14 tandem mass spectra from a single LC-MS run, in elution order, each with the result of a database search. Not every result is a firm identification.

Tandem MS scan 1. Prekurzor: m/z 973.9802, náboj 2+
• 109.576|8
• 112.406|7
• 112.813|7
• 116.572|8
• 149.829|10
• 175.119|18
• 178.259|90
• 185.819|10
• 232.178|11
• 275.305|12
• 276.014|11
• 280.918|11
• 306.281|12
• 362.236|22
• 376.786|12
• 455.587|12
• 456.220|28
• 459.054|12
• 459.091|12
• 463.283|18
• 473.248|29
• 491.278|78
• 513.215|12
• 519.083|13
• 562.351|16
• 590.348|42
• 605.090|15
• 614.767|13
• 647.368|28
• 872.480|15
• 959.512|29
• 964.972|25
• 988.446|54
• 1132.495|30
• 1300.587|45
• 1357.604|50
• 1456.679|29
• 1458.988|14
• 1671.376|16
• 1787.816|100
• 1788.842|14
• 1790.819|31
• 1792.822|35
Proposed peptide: (tmtpro)-GEVGPAGSP(ox)GSNGSP(ox)GQR [0.70]
Peak identities:
y1 175.12
b1 362.24
y4-NH3 456.22
a2 463.28
y4 473.25
b2 491.28
a3 562.35
b3 590.35
b4 647.37
b7 872.48
b8 959.51
parent-H2O++ 964.97
y10 988.45
y12 1132.50
y14 1300.59
y15 1357.60
y16 1456.68

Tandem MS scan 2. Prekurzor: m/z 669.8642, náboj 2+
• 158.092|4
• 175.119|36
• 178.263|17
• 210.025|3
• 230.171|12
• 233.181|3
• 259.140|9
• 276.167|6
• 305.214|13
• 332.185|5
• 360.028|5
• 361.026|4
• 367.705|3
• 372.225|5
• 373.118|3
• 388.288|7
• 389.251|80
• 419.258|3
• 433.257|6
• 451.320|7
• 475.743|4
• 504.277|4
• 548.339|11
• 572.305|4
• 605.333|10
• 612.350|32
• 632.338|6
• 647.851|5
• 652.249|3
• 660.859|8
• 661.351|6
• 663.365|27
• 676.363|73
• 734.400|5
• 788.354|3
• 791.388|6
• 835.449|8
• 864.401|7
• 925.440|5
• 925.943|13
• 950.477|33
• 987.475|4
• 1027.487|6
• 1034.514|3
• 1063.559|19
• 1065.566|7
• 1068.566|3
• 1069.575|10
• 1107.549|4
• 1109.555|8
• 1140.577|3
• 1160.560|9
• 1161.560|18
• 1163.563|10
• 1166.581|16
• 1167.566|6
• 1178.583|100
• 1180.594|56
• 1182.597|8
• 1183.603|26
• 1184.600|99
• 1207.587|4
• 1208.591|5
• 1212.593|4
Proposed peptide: DK(tmtpro)DATDLTR [0.99]
Formula: C49[13C]7H96N14[15N]2O21; Mass error: +2.0 ppm; Bonds covered: 8 of 8
Peak identities:
y1-NH3 158.09
y1 175.12
y2-NH3 259.14
y2 276.17
cleaved tag 305.21
b4++ 367.71
y3-NH3 372.23
y3 389.25
b6++ 475.74
y4 504.28
b2 548.34
y8++ 612.35
parent-H2O++ 660.86
parent-NH3++ 661.35
b3 663.37
y6 676.36
b4 734.40
y7 791.39
b5 835.45
b6 950.48
b7 1063.56

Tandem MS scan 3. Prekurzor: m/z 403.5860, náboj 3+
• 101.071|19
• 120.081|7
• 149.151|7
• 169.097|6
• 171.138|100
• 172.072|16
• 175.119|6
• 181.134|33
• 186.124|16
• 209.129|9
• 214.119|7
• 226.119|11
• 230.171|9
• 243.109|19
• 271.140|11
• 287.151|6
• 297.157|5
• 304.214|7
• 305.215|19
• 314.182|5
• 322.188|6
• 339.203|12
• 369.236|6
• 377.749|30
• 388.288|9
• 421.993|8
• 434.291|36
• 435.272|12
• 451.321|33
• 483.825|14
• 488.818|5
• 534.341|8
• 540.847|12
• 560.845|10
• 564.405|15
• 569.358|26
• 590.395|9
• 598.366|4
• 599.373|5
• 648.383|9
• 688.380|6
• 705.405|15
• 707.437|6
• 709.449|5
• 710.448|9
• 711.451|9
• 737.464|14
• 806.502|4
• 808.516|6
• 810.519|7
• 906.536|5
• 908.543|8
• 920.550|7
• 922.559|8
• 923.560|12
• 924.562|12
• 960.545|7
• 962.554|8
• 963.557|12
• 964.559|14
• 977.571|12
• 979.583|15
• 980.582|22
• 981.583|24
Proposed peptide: AGNVIFRK(tmtpro) [0.99]
Formula: C49[13C]7H94N14[15N]2O13; Mass error: -0.0 ppm; Bonds covered: 7 of 7
Peak identities:
a2 101.07
Imm-F 120.08
b3 243.11
internal GNV 271.14
y2++ 304.21
cleaved tag 305.22
y3-NH3++ 369.24
y3++ 377.75
y4++ 434.29
y1 451.32
y5++ 483.83
y6++ 540.85
y7-NH3++ 560.85
y7++ 569.36
y2-NH3 590.40
y3-NH3 737.46

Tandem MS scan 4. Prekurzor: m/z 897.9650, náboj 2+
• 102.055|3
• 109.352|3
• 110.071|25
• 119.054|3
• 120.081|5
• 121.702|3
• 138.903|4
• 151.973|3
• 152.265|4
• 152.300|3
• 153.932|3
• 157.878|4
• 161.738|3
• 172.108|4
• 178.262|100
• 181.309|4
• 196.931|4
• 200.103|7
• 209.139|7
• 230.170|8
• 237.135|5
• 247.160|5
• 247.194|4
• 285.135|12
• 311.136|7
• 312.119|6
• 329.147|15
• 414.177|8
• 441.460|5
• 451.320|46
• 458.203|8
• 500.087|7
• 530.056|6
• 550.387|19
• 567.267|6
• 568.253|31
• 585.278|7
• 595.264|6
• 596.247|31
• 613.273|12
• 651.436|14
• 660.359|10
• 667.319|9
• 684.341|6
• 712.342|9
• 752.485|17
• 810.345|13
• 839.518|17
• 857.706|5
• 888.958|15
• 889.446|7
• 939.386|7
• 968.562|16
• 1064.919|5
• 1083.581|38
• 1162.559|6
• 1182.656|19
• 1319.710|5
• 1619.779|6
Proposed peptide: QAEFHVDESTTVK(tmtpro) [0.99]
Formula: C72[13C]7H124N18[15N]2O27; Mass error: +1.9 ppm; Bonds covered: 11 of 12
Peak identities:
Imm-E 102.06
Imm-H 110.07
Imm-F 120.08
a2 172.11
b2 200.10
internal HV-CO 209.14
internal HV 237.14
internal FH 285.14
b3-H2O 311.14
b3-NH3 312.12
b3 329.15
internal EFH 414.18
y1 451.32
b4-H2O 458.20
y2 550.39
a5 585.28
b5-H2O 595.26
b5-NH3 596.25
b5 613.27
y3 651.44
y9++ 660.36
b6 712.34
y4 752.49
b7-NH3 810.35
y5 839.52
parent-H2O++ 888.96
parent-NH3++ 889.45
b8-NH3 939.39
y6 968.56
y7 1083.58
y8 1182.66
y9 1319.71

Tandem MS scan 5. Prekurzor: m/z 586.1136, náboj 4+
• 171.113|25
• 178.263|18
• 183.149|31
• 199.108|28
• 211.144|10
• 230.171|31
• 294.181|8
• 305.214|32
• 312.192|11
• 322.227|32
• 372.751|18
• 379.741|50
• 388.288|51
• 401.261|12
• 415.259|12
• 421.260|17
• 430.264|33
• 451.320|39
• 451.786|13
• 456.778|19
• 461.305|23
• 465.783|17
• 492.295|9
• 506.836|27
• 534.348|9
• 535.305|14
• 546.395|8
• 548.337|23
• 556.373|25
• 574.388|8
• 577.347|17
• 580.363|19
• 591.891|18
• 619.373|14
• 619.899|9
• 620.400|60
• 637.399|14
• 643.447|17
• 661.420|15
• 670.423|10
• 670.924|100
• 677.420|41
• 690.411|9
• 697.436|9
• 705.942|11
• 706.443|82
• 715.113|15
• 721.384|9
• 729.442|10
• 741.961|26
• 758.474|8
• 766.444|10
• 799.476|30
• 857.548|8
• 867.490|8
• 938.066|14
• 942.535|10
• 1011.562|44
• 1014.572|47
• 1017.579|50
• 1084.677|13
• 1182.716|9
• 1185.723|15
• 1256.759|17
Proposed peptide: TPIK(tmtpro)DAATGAVK(tmtpro)EK(tmtpro) [0.99]
Formula: C86[13C]21H184N20[15N]6O30; Mass error: +2.3 ppm; Bonds covered: 12 of 13
Peak identities:
a2 171.11
internal PI-CO 183.15
b2 199.11
internal PI 211.14
b3-H2O 294.18
cleaved tag 305.21
b3 312.19
b4++ 372.75
b5-H2O++ 421.26
b5++ 430.26
y1 451.32
b6-H2O++ 456.78
b6++ 465.78
b7-H2O++ 492.30
y3++ 506.84
internal IK(tmtpro) 546.40
internal K(tmtpro)D 548.34
y4++ 556.37
y2 580.36
y5++ 591.89
internal K(tmtpro)DA 619.37
y6++ 620.40
internal PIK(tmtpro) 643.45
internal IK(tmtpro)D 661.42
y7++ 670.92
y11+++ 677.42
internal K(tmtpro)DAA 690.41
y8-H2O++ 697.44
y8++ 706.44
y12+++ 715.11
y9++ 741.96
internal PIK(tmtpro)D 758.47
y10++ 799.48

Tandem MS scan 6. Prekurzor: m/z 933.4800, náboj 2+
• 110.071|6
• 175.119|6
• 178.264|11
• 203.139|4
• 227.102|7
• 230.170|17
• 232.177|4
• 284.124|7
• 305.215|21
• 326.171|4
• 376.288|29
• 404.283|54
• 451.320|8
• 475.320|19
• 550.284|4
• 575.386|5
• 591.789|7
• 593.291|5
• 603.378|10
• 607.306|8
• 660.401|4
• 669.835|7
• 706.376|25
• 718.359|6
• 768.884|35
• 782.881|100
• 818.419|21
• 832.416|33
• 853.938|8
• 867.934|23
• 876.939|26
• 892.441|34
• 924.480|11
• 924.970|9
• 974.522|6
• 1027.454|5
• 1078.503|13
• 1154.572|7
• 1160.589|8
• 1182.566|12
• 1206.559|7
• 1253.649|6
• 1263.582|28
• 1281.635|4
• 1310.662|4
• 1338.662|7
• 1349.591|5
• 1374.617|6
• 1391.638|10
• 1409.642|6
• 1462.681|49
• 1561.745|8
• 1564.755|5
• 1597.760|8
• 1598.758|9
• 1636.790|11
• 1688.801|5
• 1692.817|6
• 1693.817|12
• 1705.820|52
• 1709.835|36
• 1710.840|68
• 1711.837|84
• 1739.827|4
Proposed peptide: (tmtpro)-VAQGQGEGEVGPEVAL, carrying a sodium ion in place of a proton (+21.982 Da) at an undetermined site [0.90]
Peak identities:
y2 203.14
cleaved tag 305.22
a1 376.29
b1 404.28
b2 475.32
y5 550.28
a3 575.39
b3 603.38
y6 607.31
b4 660.40
y7 706.38
y9 892.44
parent-H2O++ 924.48
parent-NH3++ 924.97
b7 974.52
y11 1078.50
b9 1160.59
y12 1206.56
y13 1263.58
y14-NH3 1374.62
y14 1391.64
y15 1462.68
b13 1564.76

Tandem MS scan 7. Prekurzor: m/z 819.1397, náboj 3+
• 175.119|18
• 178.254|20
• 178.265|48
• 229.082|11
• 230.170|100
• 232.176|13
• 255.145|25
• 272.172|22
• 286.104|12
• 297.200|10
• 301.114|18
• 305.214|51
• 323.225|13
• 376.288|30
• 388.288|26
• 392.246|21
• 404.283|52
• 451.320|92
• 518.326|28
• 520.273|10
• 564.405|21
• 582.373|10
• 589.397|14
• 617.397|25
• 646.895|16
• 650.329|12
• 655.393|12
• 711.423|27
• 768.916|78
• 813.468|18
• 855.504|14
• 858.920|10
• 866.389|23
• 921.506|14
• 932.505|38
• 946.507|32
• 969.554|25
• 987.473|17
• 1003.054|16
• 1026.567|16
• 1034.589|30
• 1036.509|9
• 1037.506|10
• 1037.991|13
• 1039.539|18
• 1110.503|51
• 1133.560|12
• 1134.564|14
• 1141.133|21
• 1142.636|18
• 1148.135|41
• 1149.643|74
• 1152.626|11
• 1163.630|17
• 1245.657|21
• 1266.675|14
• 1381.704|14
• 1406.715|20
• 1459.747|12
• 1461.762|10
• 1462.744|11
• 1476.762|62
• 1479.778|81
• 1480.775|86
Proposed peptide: (tmtpro)-VNVK(tmtpro)NEEID(-h2o)EMIK(tmtpro) [0.50]; (tmtpro)-VNVK(tmtpro)NEEIDE(-h2o)MIK(tmtpro) [0.30]
The peaks do not settle the modification site.
Peak identities, taking the likeliest candidate:
cleaved tag 305.21
a1 376.29
b1 404.28
y1 451.32
b2 518.33
y2 564.41
b5++ 582.37
a3 589.40
b3 617.40
b6++ 646.90
b7++ 711.42
parent-NH3+++ 813.47
y5 921.51
b11++ 946.51
y11++ 969.55
b12++ 1003.05
y12++ 1026.57
y6 1034.59
y7 1163.63
y9 1406.72

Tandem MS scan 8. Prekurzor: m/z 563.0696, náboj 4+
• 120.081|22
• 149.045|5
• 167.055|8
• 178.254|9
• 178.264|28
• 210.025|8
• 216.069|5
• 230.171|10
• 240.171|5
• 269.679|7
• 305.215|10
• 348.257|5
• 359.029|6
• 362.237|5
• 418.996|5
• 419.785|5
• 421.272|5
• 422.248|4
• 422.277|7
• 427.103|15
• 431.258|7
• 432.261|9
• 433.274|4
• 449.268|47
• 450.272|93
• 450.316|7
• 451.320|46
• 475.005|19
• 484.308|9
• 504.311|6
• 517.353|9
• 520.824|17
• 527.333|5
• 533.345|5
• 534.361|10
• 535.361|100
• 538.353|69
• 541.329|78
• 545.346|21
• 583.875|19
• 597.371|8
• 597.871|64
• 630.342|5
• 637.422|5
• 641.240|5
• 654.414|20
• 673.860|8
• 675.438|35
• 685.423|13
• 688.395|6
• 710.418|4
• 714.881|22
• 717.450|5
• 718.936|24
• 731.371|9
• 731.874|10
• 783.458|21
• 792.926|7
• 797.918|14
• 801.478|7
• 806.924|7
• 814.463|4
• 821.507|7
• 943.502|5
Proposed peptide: (tmtpro)-GSLLIDSSTIDPSVSK(tmtpro) and a sodium ion in place of a proton (+21.982 Da), position not fixed by the fragments [0.90]
Peak identities:
y2++ 269.68
cleaved tag 305.22
b1 362.24
a2 421.27
b2-H2O 431.26
b2 449.27
y1 451.32
a3 534.36
y2 538.35
y9++ 630.34
y3 637.42
y10++ 673.86
b4 675.44
y11++ 731.37
y11++ isotope 731.87
y5 821.51

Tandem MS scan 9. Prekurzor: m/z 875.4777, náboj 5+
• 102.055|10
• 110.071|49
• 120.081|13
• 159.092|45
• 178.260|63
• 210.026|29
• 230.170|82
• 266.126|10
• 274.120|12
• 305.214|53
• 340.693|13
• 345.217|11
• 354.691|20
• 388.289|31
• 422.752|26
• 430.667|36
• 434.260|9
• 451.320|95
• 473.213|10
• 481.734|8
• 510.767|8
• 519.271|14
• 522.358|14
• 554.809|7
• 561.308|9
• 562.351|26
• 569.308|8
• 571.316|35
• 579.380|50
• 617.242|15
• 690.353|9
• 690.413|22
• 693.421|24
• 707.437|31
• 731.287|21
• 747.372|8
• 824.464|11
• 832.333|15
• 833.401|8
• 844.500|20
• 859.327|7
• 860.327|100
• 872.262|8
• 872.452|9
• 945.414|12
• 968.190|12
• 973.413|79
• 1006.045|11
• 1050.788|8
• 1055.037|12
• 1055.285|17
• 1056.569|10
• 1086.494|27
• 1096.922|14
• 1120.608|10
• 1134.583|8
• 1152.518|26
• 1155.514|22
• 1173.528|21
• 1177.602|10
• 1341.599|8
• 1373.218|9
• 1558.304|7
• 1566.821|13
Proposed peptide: (tmtpro)-EHHLSEVQNMASEEK(tmtpro)LEQVLSSMK(tmtpro)ENK(tmtpro) picked at isotope +2 [0.40]; (tmtpro)-EHHLSEVQN(deam)MASEEK(tmtpro)LEQVLSSMK(tmtpro)ENK(tmtpro) picked at isotope +1 [0.15]
The extra dalton could be deamidation or an isotope peak.
Peak identities, taking the likeliest candidate:
Imm-E 102.06
Imm-H 110.07
cleaved tag 305.21
b3++ 354.69
b1 434.26
y1 451.32
b6++ 519.27
b2 571.32

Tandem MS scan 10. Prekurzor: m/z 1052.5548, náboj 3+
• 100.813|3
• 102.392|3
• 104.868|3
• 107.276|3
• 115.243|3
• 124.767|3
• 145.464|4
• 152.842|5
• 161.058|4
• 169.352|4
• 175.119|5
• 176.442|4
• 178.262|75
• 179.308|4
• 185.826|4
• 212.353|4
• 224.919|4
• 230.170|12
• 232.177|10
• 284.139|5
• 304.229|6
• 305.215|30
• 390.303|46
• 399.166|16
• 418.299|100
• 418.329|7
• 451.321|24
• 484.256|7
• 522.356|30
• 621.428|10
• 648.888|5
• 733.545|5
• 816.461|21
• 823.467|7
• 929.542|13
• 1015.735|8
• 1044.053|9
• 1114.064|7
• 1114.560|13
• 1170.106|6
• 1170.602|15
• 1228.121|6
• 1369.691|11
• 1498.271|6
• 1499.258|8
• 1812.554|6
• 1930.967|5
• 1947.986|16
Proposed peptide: (tmtpro)-LPWDIPEQC(cam)REAIEN(deam)SYQVAK(tmtpro) [0.35]; (tmtpro)-LPWDIPEQC(cam)REAIENSYQ(deam)VAK(tmtpro) [0.25]; (tmtpro)-LPWDIPEQ(deam)C(cam)REAIENSYQVAK(tmtpro) [0.20]; (tmtpro)-LPWDIPEQC(cam)REAIENSYQVAK(tmtpro) picked at isotope +1 [0.05]
Peak identities, taking the likeliest candidate:
internal PW 284.14
cleaved tag 305.22
a1 390.30
internal PWD 399.17
b1 418.30
y1 451.32
y2 522.36
y3 621.43
b4 816.46
b5 929.54
y16++ 1114.06
y16++ isotope 1114.56
y17++ 1170.60
y18++ 1228.12
y20++ 1369.69

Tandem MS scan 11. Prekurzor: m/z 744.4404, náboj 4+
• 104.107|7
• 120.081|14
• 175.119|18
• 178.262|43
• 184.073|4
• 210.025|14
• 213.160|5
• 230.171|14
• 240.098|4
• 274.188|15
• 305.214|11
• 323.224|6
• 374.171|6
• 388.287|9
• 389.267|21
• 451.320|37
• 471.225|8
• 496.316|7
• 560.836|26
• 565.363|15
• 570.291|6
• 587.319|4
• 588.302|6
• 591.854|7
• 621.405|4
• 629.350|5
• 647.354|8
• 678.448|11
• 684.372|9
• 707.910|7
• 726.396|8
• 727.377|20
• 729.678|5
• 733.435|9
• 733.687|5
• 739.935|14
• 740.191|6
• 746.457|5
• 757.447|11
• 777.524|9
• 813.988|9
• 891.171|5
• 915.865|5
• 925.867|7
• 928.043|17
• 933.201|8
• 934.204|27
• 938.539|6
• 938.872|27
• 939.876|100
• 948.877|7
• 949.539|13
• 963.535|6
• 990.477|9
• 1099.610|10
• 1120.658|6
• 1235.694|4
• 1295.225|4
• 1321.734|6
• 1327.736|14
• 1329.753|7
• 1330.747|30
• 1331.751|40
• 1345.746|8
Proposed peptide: (tmtpro)-TK(tmtpro)TENPLVLIDEVDK(tmtpro)IGR + a sodium ion in place of a proton (+21.982 Da) (site open) [0.40]
Peak identities:
y1 175.12
cleaved tag 305.21
y4++ 389.27
y6++ 496.32
y7++ 560.84
b7++ 707.91
parent-H2O++++ 739.94
parent-NH3++++ 740.19
b8++ 757.45
y4 777.52
b9++ 813.99
b11++ 928.04
b17+++ 934.20
b14++ 1099.61
y7 1120.66
y8 1235.69
y9-NH3 1331.75

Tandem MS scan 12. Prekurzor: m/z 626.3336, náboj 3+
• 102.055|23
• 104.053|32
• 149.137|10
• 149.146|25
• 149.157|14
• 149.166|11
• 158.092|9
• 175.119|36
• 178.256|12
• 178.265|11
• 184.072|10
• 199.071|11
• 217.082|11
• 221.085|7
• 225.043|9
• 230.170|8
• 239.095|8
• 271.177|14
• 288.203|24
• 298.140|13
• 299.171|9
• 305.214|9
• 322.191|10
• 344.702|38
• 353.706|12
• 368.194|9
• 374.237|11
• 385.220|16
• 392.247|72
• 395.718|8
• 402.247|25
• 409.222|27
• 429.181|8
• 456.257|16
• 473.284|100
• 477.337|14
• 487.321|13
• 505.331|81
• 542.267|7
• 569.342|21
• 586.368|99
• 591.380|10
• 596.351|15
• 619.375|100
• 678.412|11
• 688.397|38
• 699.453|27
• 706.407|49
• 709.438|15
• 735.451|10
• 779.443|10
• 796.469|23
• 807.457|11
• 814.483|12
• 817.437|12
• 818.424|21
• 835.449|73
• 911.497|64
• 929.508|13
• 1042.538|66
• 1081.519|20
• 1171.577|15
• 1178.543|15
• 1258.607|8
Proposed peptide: (tmtpro)-SLNSEMDN(-nh3)ILANLR [0.75]
Peak identities:
Imm-E 102.06
Imm-M 104.05
y1-NH3 158.09
y1 175.12
internal SE-H2O 199.07
internal SE 217.08
y2-NH3 271.18
y2 288.20
internal LAN 299.17
cleaved tag 305.21
y3-NH3 385.22
b1 392.25
y3 402.25
y4 473.28
a2 477.34
b2-H2O 487.32
b2 505.33
y5-NH3 569.34
y5 586.37
a3 591.38
b3 619.38
a4 678.41
b4-H2O 688.40
y6 699.45
b4 706.41
y7-NH3 779.44
y7 796.47
a5 807.46
b5-H2O 817.44
b5-NH3 818.42
b5 835.45
y8 911.50
y9 1042.54
b7 1081.52
y10 1171.58
b8 1178.54
y11 1258.61

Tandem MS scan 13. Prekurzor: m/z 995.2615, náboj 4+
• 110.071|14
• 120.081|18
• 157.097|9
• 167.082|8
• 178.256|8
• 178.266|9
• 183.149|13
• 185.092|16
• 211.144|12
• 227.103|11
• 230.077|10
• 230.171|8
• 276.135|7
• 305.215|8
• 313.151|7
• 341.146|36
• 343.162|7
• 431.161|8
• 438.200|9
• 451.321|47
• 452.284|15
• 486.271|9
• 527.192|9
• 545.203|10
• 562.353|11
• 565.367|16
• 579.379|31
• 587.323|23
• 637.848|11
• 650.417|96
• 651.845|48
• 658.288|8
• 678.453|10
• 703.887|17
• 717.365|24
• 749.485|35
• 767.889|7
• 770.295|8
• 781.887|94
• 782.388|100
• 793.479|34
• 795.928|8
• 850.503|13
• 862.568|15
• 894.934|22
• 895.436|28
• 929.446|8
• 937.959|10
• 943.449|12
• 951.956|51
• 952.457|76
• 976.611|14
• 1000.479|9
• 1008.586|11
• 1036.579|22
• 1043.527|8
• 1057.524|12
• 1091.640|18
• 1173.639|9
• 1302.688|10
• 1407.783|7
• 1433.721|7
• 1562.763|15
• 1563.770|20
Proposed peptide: (tmtpro)-FILDGWHEMEPENPLFQPSPSMN(deam)NLVAQK(tmtpro) [0.95]
Formula: C168[13C]14H275N39[15N]4O52S2; Mass error: +4.5 ppm; Bonds covered: 22 of 28
Peak identities:
Imm-H 110.07
Imm-F 120.08
internal PS-CO 157.10
internal PS-H2O 167.08
internal PL-CO 183.15
internal PS 185.09
internal PL 211.14
internal EP 227.10
internal N(deam)N 230.08
internal FQ 276.14
cleaved tag 305.22
internal QPS 313.15
internal PEN 341.15
internal N(deam)NL 343.16
internal PSMN(deam) 431.16
internal PENP 438.20
y1 451.32
b1 452.28
internal PLFQ 486.27
internal HEME 527.19
internal PSMN(deam)N 545.20
y2-NH3 562.35
b2 565.37
y2 579.38
b7++ 587.32
y3 650.42
b8++ 651.85
internal PSMN(deam)NL 658.29
b3 678.45
y10++ 703.89
b9++ 717.37
y4 749.49
b10++ 781.89
b10++ isotope 782.39
b4 793.48
y12++ 795.93
b5 850.50
y5 862.57
b12++ 894.93
b12++ isotope 895.44
b13-NH3++ 943.45
b13++ 951.96
b13++ isotope 952.46
y6 976.61
b14++ 1000.48
a6 1008.59
b6 1036.58
y7 1091.64
b7 1173.64
b8 1302.69
b9 1433.72
b10 1562.76
b10 isotope 1563.77

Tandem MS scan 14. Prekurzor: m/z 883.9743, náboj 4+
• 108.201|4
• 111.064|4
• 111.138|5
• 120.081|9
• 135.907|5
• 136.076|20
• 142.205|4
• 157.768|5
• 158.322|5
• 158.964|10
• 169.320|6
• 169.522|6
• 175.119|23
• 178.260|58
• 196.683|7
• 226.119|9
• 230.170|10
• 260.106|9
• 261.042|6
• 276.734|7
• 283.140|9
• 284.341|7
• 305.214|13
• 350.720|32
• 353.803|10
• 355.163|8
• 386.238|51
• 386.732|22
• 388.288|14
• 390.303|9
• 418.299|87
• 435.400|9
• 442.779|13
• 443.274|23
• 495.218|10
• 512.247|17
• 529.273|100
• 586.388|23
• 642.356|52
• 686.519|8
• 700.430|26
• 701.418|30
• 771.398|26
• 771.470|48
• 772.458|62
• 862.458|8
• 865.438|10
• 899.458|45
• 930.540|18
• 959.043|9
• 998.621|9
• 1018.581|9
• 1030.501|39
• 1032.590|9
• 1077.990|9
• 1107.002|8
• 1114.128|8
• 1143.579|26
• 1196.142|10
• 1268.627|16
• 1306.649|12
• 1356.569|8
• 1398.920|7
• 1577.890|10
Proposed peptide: (tmtpro)-LPANALLGEEN(deam)K(tmtpro)GFYYLMQELPQER [0.85]
Formula: C148[13C]14H252N34[15N]4O47S; Mass error: +3.2 ppm; Bonds covered: 16 of 24
Peak identities:
Imm-F 120.08
Imm-Y 136.08
y1 175.12
internal PQ 226.12
internal MQ 260.11
internal PAN 283.14
cleaved tag 305.21
internal PQE 355.16
a1 390.30
b1 418.30
y4-NH3 512.25
y4 529.27
b3 586.39
y5 642.36
b4 700.43
y6 771.40
b5 771.47
y7 899.46
b12++ 930.54
b13++ 959.04
y8 1030.50
b14++ 1032.59
b15++ 1114.13
y9 1143.58
y18++ 1268.63
y10 1306.65

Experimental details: Organism of origin: Mus musculus. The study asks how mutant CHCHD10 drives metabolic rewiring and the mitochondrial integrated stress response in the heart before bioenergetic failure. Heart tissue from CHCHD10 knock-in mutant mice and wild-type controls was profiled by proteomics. The sample: material: heart. The proteins were cleaved with trypsin. Instrument used: Orbitrap Fusion Lumos. Fragmentation used: HCD.